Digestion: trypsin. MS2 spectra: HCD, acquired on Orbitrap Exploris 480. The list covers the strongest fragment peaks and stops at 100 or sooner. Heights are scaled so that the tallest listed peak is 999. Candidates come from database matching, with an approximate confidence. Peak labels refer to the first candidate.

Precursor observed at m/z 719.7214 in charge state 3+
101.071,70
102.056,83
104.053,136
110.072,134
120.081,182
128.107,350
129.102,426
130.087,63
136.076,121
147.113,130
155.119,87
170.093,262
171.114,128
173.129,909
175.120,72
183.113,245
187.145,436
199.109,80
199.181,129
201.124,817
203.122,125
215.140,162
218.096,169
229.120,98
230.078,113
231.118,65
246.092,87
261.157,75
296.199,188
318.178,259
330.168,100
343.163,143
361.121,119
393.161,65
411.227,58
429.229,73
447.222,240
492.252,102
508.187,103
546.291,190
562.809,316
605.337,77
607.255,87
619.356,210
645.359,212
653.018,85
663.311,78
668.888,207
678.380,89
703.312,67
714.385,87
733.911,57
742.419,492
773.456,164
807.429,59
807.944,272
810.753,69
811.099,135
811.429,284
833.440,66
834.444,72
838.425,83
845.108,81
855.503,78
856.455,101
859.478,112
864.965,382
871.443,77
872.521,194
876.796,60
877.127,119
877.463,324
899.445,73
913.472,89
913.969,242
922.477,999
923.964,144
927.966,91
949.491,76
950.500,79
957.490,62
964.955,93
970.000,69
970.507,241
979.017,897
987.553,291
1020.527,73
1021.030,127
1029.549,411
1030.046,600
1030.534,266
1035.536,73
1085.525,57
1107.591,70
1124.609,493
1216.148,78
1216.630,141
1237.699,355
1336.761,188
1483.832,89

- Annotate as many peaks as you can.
  * 147.11 = y_1+ +K
* 261.16 = y_2+ +N
* 318.18 = y_3+ +G
* 447.22 = y_4+ +E
* 546.29 = y_5+ +V
* 645.36 = y_6+ +V
* 773.46 = y_7+ +K
* 872.52 = y_8+ +V
* 987.55 = y_9+ +D
* 1124.61 = y_10+ +H
* 562.81 = y_10++
* 1237.70 = y_11+ +I
* 619.36 = y_11++
* 1336.76 = y_12+ +V
* 668.89 = y_12++
* 1483.83 = y_13+ +F
* 742.42 = y_13++
* 807.94 = y_14++ +M
* 864.97 = y_15++ +N
* 922.48 = y_16++ +D
* 979.02 = y_17++ +L
* 653.02 = y_17+++
* 1029.55 = y_18++ +T
* 201.12 = b_2+ +VT
* 129.10 = y_1-H2O+
* 130.09 = y_1-NH3+
* 855.50 = y_8-NH3+
* 1107.59 = y_10-NH3+
* 733.91 = y_13-NH3++
* 856.46 = y_15-NH3++
* 913.47 = y_16-H2O++
* 913.97 = y_16-NH3++
* 1020.53 = y_18-H2O++
* 1021.03 = y_18-NH3++
* 183.11 = b_2-H2O+
* 296.20 = b_3-H2O+
* 411.23 = b_4-H2O+
* 173.13 = a_2+
* 187.15 = internal TL-CO
* 215.14 = internal TL
* 218.10 = internal NM-CO
* 229.12 = internal LD
* 230.08 = internal DN
* 246.09 = internal NM
* 330.17 = internal TLD
* 343.16 = internal LDN
* 361.12 = internal DNM
* 393.16 = internal NMF
* 508.19 = internal DNMF
* 102.06 = immonium E
* 104.05 = immonium M
* 110.07 = immonium H
* 120.08 = immonium F
* 1030.05 = y_18++ isotope

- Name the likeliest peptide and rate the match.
  * VTLDNMFVIHDVKVVEGNK [99%]